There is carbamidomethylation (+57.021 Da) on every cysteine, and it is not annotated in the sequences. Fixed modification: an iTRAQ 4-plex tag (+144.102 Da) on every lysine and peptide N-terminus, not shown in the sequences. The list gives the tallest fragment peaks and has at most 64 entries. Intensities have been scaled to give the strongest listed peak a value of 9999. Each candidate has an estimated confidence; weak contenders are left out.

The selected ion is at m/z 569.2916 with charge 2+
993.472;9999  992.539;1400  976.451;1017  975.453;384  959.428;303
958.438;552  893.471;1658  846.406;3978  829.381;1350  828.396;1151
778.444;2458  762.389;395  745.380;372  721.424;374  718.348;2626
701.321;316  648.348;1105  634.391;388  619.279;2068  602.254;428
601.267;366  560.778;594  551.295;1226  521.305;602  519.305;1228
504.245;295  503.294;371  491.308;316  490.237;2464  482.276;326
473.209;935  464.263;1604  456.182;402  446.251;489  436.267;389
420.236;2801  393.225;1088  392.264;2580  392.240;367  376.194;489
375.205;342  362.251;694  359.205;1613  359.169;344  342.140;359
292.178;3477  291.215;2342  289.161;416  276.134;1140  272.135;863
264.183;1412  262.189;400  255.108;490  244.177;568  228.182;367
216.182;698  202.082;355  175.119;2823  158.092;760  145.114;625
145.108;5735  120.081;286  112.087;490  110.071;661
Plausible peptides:
1. FQVENSNR [99%]
Elemental formula: C45[13C]3H76N15[15N]O16
Monoisotopic mass: 1136.5696 Da
Share of listed intensity explained: 51%
Cleavages seen: 7 of 7
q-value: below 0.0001
Neutral mass: 1136.569 Da
Order not shown by the fragments: none
Fragment ions: 112.087 (imm R-NH3) | 120.081 (imm F) | 145.108 (whole tag) | 158.092 (y1-NH3+) | 175.119 (y1+) | 202.082 (internal NS) | 264.183 (a1+) | 272.135 (y2-NH3+) | 289.161 (y2+) | 292.178 (b1+) | 359.169 (y3-NH3+) | 376.194 (y3+) | 392.240 (a2+) | 420.236 (b2+) | 473.209 (y4-NH3+) | 490.237 (y4+) | 491.308 (a3+) | 519.305 (b3+) | 560.778 (precursor-NH3++) | 601.267 (y5-H2O+) | 602.254 (y5-NH3+) | 619.279 (y5+) | 648.348 (b4+) | 701.321 (y6-NH3+) | 718.348 (y6+) | 762.389 (b5+) | 828.396 (y7-H2O+) | 829.381 (y7-NH3+) | 846.406 (y7+)

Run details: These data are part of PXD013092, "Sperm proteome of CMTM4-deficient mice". The sample is from Mus musculus. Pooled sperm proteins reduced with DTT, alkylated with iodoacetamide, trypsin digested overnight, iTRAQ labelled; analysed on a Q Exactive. Conditions of this sample: material: sperm; itraq mix: Cmtm4 knockout and wild type. Proteins were subjected to digestion with trypsin. Recorded on Q Exactive.